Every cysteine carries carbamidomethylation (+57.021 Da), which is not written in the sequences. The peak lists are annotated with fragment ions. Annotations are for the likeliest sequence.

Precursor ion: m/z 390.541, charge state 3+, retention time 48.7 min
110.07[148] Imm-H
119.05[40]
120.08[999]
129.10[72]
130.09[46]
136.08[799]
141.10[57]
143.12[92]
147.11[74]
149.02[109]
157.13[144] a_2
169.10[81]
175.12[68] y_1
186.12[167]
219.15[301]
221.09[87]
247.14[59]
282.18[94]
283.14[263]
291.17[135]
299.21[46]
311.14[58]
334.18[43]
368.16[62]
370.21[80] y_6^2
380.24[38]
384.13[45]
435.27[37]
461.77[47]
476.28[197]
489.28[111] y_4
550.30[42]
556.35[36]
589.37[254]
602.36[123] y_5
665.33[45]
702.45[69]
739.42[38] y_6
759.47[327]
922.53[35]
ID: AIDMHISNLR (0.90)
PTMs: none; Monoisotopic mass: 1168.6023 Da; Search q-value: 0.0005; Precursor neutral mass: 1168.601 Da

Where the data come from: Protease for the digest: trypsin. The instrument was Q Exactive HF, and the fragmentation method was HCD.